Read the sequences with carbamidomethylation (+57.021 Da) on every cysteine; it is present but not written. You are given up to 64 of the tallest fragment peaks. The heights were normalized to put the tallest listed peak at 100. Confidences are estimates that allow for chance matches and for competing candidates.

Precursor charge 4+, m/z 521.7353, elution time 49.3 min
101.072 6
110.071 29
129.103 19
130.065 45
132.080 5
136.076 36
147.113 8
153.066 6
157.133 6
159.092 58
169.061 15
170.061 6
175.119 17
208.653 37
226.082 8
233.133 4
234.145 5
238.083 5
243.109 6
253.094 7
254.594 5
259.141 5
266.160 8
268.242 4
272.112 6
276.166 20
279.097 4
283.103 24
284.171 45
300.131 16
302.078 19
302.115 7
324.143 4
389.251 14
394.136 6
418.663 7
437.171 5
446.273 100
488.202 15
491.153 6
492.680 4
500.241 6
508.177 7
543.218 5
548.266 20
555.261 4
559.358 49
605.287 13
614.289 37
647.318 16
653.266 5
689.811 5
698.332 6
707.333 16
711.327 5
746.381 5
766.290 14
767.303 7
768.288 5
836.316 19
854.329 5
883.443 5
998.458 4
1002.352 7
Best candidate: EGNQNQWTQDHVFTDHK
Match probability: 0.99
PTMs: none
Chemical formula: C89H126N28O31
Monoisotopic mass: 2082.9144 Da
Precursor error: -1.1 ppm
Bond coverage: 10 of 16
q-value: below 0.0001
Protein match: Protein transport protein SEC13 homolog B (SEC13B, O64740)
Position in protein: 87-103
Protein's organism: Arabidopsis thaliana
Measured neutral mass: 2082.912 Da
Matched peaks: 101.072 imm. Q; 110.071 imm. H; 129.103 y1-18; 147.113 y1; 159.092 imm. W; 169.061 b2-18; 266.160 y2-18; 283.103 b3-18; 284.171 y2; 300.131 int(GNQ); 500.241 y4; 543.218 b5; 555.261 y9-17(2+); 605.287 y10-18(2+); 614.289 y10(2+); 647.318 y5; 653.266 b6-18; 698.332 y11-18(2+); 707.333 y11(2+); 746.381 y6; 883.443 y7; 998.458 y8
Further peaks fit a co-eluting peptide: KDEDYDSM[+15.9949]LGITR [z=3] - 175.119 y1; 276.166 y2; 389.251 y3; 446.273 y4; 559.358 y5; 766.290 b6

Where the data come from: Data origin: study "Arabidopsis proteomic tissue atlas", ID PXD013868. Organism of origin: Arabidopsis thaliana. Conditions of this sample: strain: Columbia-0; genotype: wild type. Protease: trypsin. Run on Q Exactive HF, fragmented with HCD.